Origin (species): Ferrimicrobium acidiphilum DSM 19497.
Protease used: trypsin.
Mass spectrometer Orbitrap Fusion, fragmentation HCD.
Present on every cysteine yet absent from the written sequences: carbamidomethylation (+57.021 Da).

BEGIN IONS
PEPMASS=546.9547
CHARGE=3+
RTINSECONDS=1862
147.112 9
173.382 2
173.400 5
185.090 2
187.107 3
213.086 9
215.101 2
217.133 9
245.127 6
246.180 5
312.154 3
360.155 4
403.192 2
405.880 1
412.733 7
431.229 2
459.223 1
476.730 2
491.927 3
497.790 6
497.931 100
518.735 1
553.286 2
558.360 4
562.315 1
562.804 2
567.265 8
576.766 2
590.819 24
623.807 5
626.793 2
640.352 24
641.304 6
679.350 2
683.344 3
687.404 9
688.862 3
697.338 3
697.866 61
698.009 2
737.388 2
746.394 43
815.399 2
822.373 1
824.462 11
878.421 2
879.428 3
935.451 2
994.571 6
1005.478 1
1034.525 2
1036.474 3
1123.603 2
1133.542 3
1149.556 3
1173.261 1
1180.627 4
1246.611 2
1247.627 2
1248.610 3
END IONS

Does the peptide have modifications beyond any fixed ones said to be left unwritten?
No, there is none to report.

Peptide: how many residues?
Length: 15 residues.

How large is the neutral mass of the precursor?
The expression (m/z − 1.00728) × 3 evaluates to 1637.842 Da.

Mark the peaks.
y14(3+) 497.931, y13(2+) 697.866, y14(2+) 746.394, y11(2+) 590.819, y12(2+) 640.352, y7 824.462, y6 687.404, internal-PD 213.086, a2 217.133, y1 147.112, y7(2+) 412.733, b2 245.127, y9 994.571, y9(2+) 497.790, y2 246.180, b3 360.155, y5 558.360, y11 1180.627, internal-PDV 312.154, b13(2+) 697.338, internal-DV-CO 187.107, y13-H2O(2+) 688.862, b9(2+) 476.730, y14-H2O(2+) 737.388, a4 431.229, internal-PD-CO 185.090, b11(2+) 576.766, b8 815.399, internal-DV 215.101, y10 1123.603, b4 459.223, y10(2+) 562.315

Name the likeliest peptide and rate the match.
FPDVGEGLHEAQIVK
Conf.: firm, 99%